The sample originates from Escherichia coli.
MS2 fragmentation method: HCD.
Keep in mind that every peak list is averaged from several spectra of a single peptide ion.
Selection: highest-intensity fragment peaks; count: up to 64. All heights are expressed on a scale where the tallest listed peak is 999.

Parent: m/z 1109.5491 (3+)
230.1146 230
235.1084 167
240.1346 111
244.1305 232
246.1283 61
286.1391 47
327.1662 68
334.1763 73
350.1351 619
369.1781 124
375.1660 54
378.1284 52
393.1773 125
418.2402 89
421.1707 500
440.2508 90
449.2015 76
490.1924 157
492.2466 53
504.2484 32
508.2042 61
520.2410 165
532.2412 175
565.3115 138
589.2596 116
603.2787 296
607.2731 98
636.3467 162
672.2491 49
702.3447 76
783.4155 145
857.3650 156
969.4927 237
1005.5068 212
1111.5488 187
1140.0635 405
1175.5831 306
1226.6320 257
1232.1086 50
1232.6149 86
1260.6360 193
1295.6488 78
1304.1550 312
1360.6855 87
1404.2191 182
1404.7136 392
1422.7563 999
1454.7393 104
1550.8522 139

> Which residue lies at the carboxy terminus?
The residue is arginine (R).

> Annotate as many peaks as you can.
* 418.2402 = y(4)
* 565.3115 = y(5) +F
* 636.3467 = y(6) +A
* 783.4155 = y(7) +F
* 969.4927 = y(8) +W
* 1226.6320 = y(11) +GTV
* 1422.7563 = y(13) +PV
* 1550.8522 = y(14) +K
* 1005.5068 = y(19) 2+
* 1111.5488 = y(21) 2+ +PD
* 1140.0635 = y(22) 2+ +G
* 1175.5831 = y(23) 2+ +A
* 1232.1086 = y(24) 2+ +I
* 1260.6360 = y(25) 2+ +G
* 1304.1550 = y(26) 2+ +S
* 1360.6855 = y(27) 2+ +I
* 1404.2191 = y(28) 2+ +S
* 350.1351 = b(3) +ADY
* 421.1707 = b(4) +A
* 520.2410 = b(5) +V
* 607.2731 = b(6) +S
* 1295.6488 = y(26)-NH3 2+
* 589.2596 = b(6)-H2O
* 702.3447 = b(7)-H2O
* 393.1773 = a(4)
* 492.2466 = a(5)
* 235.1084 = internal-YA
* 244.1305 = internal-ATA
* 334.1763 = internal-YAV
* 449.2015 = internal-DYAV
* 1232.6149 = y(24) 2+ iso1
* 1404.7136 = y(28) 2+ iso1

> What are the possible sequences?
ADYAVSISGIAGPDGGSEEKPVGTVWFAFATAR
Estimated confidence: very high, 99%

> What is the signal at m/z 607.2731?
The annotation at m/z 607.2731 is b(6), which stands for the first 6 residues (ADYAVS), charge 1+.

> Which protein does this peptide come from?
Nicotinamide-nucleotide amidohydrolase PncC (pncC, P0A6G3), residues 96 to 128.